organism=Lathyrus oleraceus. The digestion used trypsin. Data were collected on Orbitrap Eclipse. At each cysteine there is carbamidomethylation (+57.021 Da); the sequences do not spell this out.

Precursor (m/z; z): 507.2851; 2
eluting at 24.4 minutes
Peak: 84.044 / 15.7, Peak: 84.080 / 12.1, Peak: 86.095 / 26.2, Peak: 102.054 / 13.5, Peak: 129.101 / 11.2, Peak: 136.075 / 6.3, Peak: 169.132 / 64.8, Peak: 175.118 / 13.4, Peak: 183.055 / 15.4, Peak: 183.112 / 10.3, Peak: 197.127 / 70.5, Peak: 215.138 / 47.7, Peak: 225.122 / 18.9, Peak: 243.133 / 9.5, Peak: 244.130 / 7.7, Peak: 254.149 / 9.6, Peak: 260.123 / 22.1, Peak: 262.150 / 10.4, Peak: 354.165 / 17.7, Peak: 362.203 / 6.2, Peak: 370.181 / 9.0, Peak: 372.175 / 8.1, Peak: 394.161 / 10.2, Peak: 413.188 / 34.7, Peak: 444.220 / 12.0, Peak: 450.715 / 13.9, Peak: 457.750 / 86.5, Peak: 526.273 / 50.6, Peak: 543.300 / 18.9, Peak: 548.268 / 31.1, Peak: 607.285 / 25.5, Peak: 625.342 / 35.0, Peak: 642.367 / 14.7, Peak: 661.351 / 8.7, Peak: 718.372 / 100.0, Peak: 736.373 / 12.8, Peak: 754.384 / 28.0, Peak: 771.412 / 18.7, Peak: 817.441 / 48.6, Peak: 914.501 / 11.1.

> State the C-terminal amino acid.
Lysine (K)

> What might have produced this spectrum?
VPVGIGENTK [99%]

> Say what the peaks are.
immonium E-H2O = 84.04 | immonium K-NH3 = 84.08 | immonium L/I = 86.10 | immonium E = 102.05 | y1-H2O+ = 129.10 | a2+ = 169.13 | b2+ = 197.13 | internal PVG = 254.15 | y3+ = 362.20 | y9++ = 457.75 | y5+ = 548.27 | y6+ = 661.35 | y7+ = 718.37 | y8+ = 817.44 | y9+ = 914.50